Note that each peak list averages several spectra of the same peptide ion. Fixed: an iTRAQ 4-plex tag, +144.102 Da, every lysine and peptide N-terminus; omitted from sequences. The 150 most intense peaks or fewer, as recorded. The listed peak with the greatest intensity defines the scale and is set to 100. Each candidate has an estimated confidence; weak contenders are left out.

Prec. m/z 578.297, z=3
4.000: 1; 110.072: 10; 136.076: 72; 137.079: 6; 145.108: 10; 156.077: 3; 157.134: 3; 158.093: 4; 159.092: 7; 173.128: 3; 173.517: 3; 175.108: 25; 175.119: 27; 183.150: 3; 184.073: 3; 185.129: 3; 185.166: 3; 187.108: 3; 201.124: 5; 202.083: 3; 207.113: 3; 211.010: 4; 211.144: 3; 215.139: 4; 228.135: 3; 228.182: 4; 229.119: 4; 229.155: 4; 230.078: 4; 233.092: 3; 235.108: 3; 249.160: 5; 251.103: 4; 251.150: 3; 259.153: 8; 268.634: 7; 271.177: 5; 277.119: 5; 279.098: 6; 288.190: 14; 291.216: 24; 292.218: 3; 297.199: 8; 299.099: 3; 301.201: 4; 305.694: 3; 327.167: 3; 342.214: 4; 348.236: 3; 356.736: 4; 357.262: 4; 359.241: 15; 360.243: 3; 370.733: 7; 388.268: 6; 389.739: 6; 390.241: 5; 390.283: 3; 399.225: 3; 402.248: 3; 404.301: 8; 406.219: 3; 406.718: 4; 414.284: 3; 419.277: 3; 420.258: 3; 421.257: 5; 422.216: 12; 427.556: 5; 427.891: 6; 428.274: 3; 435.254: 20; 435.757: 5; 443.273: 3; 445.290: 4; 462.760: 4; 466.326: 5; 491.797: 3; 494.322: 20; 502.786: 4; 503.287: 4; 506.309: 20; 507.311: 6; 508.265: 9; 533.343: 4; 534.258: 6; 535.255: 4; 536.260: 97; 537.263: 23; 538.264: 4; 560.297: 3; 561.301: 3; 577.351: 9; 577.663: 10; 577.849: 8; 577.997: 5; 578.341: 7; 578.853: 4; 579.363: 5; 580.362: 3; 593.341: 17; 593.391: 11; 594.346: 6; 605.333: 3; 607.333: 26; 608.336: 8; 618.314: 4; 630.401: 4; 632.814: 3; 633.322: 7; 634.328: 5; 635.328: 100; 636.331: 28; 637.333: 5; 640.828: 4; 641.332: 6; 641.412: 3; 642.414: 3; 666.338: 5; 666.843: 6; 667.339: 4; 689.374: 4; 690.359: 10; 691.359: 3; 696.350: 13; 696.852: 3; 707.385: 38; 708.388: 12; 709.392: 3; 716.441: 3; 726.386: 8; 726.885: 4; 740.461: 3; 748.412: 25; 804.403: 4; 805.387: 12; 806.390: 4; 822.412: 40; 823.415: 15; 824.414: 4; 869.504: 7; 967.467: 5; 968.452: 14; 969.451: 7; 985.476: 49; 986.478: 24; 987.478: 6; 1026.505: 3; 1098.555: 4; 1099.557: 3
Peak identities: imm Y (136.08), imm Y 13C (137.08), tag ion (145.11), int(AL-CO) (157.13), y1-NH3 (158.09), y1 (175.12), int(NS-H2O) (184.07), int(AL) (185.13), int(NS) (202.08), int(SF-CO) (207.11), int(DN) (230.08), int(SF) (235.11), int(YD-CO) (251.10), b1 (259.15), y2-NH3 (271.18), int(YD) (279.10), y3-NH3 (342.21), y3 (359.24), y3 13C (360.24), b2 (422.22), y4 (506.31), y4 13C (507.31), a3 (508.27), b3 (536.26), b3 13C (537.26), b3 13C2 (538.26), y5 (593.34), y5 13C (594.35), a4 (607.33), a4 13C (608.34), b4 (635.33), b4 13C (636.33), b4 13C2 (637.33), y6-H2O (689.37), y6-NH3 (690.36), y6-NH3 13C (691.36), y6 (707.39), y6 13C (708.39), y6 13C2 (709.39), b5 (748.41), y7-H2O (804.40), y7-NH3 (805.39), y7-NH3 13C (806.39), y7 (822.41), y7 13C (823.42), y7 13C2 (824.41), y8-H2O (967.47), y8-NH3 (968.45), y8-NH3 13C (969.45), y8 (985.48), y8 13C (986.48), y8 13C2 (987.48), b7 (1026.51), y9 (1098.56), y9 13C (1099.56)
Peptide call: NYNVLYDNSFALR
Assignment confidence: high
Close rivals: n/a
PTMs: only the fixed ones
Elemental formula: C76[13C]3H117N20[15N]O23
Order not fixed by the main ion series: A11-L12

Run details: The sample analysed here came from Plasmodium falciparum. Which fragmentation method? HCD.